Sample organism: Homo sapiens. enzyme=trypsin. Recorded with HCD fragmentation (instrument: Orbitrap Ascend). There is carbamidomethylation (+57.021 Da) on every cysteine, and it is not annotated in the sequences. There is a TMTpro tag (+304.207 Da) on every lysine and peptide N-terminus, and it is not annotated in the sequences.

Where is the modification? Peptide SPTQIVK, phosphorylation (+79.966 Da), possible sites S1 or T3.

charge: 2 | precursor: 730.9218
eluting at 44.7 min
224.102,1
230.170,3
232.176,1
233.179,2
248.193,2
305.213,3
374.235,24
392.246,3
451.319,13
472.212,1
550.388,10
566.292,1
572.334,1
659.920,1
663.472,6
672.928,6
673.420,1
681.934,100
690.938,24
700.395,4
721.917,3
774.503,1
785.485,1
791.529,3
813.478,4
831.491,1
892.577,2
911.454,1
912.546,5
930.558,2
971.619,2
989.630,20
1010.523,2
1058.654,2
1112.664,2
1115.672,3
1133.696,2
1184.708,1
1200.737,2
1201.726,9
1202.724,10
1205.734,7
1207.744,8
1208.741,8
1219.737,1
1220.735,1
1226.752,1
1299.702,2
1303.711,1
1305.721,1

The ions b(1)+ at 472.212, y(5)+ at 892.577 and y(6)+ at 989.630 fit S1 and not T3. S1 bears the modification, and the peptide is S(ph)PTQIVK.

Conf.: 99%
Explained peaks: [(305.21, "tag ion"), (451.32, "y(1)+"), (472.21, "b(1)+"), (550.39, "y(2)+"), (572.33, "b(3)-H3PO4+"), (663.47, "y(3)+"), (681.93, "precursor-H3PO4++"), (700.40, "b(4)-H3PO4+"), (721.92, "precursor-H2O++"), (774.50, "y(4)-NH3+"), (791.53, "y(4)+"), (813.48, "b(5)-H3PO4+"), (892.58, "y(5)+"), (911.45, "b(5)+"), (912.55, "b(6)-H3PO4+"), (971.62, "y(6)-H2O+"), (989.63, "y(6)+"), (1010.52, "b(6)+")]